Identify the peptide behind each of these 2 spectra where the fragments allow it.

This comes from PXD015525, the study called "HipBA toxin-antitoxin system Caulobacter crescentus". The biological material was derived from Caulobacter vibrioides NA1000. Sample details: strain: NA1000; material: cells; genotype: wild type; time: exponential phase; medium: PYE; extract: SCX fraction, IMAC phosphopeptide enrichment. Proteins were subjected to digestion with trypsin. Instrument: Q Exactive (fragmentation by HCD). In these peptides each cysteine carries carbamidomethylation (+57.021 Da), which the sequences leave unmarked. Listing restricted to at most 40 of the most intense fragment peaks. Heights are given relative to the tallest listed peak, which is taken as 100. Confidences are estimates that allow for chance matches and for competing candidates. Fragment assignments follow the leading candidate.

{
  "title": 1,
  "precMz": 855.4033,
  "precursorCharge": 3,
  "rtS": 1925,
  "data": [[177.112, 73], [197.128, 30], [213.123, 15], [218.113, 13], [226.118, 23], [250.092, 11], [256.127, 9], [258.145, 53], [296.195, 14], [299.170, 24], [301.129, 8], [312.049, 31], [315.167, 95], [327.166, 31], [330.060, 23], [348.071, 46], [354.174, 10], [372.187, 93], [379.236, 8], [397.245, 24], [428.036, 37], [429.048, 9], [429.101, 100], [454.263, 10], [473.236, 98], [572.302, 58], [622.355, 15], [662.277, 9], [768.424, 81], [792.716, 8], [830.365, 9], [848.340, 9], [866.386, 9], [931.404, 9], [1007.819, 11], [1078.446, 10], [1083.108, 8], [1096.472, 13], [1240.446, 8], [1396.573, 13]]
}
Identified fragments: PV internal (197.128) | y2 (218.113) | GPA internal (226.118) | TGP internal (256.127) | b3 (258.145) | PVV internal (296.195) | GGLA internal (299.170) | WGG internal (301.129) | y3 (315.167) | TGPA internal (327.166) | y4-H2O (354.174) | y4 (372.187) | TPVV internal (397.245) | PVVTG internal (454.263) | y5 (473.236) | y6 (572.302) | b7-H2O (662.277) | y8 (768.424) | b10-H2O (1078.446) | b10 (1096.472) | b13 (1396.573)
Peptide call: SAVYDGSWTEWGGLADTPVVTGPAQ
ID confidence: 0.90
Runners-up: n/a

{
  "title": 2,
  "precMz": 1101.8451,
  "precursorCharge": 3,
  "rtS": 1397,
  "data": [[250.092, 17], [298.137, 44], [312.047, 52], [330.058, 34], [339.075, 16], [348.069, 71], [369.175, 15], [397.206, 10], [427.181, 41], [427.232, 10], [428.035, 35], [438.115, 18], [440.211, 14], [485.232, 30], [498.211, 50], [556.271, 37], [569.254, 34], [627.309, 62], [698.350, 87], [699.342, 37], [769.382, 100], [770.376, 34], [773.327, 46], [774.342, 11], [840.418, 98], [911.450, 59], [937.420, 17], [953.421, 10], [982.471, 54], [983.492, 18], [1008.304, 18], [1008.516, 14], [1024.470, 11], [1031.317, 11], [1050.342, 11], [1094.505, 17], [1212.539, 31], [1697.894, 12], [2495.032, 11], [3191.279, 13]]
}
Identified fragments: EAP internal (298.137) | EAPA internal (369.175) | PAVE internal (397.206) | EEAP internal (427.181) | PAAEA internal (440.211) | b6 (485.232) | b7 (556.271) | b8 (627.309) | b9 (698.350) | b10 (769.382) | b11 (840.418) | b12 (911.450)
Peptide call: AAAAEAAAAAAAAPAVEEAPAEEAPAAEAPAEEASEG
ID confidence: 0.60
Runners-up: n/a